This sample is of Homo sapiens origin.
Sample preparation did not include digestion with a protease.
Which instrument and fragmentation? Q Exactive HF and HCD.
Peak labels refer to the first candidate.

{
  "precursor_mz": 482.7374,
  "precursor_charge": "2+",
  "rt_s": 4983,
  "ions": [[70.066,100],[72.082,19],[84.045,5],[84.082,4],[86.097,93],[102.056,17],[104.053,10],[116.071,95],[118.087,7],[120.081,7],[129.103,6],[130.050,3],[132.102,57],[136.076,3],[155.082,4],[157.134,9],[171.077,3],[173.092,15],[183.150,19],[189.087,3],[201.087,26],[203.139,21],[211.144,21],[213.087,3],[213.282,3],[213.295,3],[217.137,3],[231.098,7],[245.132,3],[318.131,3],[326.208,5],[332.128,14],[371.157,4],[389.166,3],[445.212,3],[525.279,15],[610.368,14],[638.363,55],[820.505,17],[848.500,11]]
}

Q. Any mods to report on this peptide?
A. No.

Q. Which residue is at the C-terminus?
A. Leucine or isoleucine [L/I].

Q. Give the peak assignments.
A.
- y1, 132.102
- y2, 203.139
- b2, 201.087
- b3, 332.128
- b4, 445.212
- a2, 173.092
- int(STE), 318.131
- int(STEA), 389.166
- immonium E-H2O, 84.045
- immonium L/I, 86.097
- immonium E, 102.056
- immonium M, 104.053

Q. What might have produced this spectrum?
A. AEMLSTEAL 99%